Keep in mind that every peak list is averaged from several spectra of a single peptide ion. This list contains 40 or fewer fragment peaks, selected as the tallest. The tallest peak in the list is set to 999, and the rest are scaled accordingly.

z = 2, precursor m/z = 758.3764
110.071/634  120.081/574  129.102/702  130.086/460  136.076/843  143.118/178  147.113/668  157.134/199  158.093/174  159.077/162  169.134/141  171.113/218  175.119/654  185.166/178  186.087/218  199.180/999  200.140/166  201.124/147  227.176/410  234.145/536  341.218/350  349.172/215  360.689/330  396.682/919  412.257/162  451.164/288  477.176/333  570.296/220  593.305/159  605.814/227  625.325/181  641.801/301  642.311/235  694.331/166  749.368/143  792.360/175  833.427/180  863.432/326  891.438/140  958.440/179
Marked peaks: y1 (147.113) | y2 (234.145) | y3 (349.172) | y5 (625.325) | b2 (227.176) | b3 (341.218) | b4 (412.257) | b7 (792.360) | b8 (891.438) | y1-H2O (129.102) | y1-NH3 (130.086) | a2 (199.180) | a8 (863.432) | p-H2O++ (749.368) | Imm-Y (136.076)
Peptide matches:
  LINAVQDVYLDSK + a potassium ion in place of a proton (+37.956 Da) (site open), probability 0.99
Organism: Escherichia coli

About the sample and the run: The sample was prepared from Escherichia coli. Fragmentation technique: HCD.